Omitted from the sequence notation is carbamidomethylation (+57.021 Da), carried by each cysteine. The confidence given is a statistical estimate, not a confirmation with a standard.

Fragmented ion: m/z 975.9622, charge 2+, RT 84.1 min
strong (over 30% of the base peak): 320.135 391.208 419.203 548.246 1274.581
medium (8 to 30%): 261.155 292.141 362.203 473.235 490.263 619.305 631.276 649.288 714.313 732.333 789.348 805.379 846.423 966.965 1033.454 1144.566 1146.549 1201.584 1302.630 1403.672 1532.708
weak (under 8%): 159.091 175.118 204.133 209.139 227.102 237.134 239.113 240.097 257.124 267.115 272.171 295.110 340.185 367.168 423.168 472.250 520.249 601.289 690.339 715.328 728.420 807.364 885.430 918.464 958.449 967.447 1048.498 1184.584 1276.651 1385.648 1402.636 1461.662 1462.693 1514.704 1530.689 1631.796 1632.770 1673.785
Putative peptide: [Gln->pyro-Glu]-QAHVETTGPEIWEQTGGK
Confidence: very strong
Close rivals: none close
Mods: cyclisation to pyroglutamate on the N-terminus
Calculated monoisotopic mass: 1949.9119 Da
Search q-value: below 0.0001
Observed mass: 1949.910 Da
Interpreted peaks:
imm. W 159.091
y2 204.133
internal HV-CO 209.139
internal PE 227.102
internal HV 237.134
y3 261.155
a3 292.141
b3 320.135
internal PEI 340.185
y4 362.203
a4 391.208
b4 419.203
y5-H2O 472.250
y5-NH3 473.235
y5 490.263
a5 520.249
b5 548.246
y11²⁺ 601.289
y6 619.305
b6-H2O 631.276
b6 649.288
b7-H2O 732.333
b8-H2O 789.348
y7 805.379
b8 807.364
y8 918.464
precursor-H2O²⁺ 966.965
precursor-NH3²⁺ 967.447
b10 1033.454
y10 1144.566
b11 1146.549
y11 1201.584
y12 1302.630
y13-H2O 1385.648
y13 1403.672
b13 1461.662
y14-H2O 1514.704
y14 1532.708
y15 1631.796
Probably mixed in: YMQQQPESDGVWMTPR/2 at m/z 976.93, with y1 175.118, y2 272.171, b2 295.110, b3 423.168, y5 690.339, y7 846.423, y11 1274.581, y12 1402.636, y13 1530.689

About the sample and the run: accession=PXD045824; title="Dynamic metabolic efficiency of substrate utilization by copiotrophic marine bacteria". Species in the dataset: Alteromonas macleodii and Ruegeria pomeroyi DSS-3. Sample conditions: strain: DSS-3; material: cells; medium: acetate. Cleaved with trypsin. Which instrument? Orbitrap Fusion.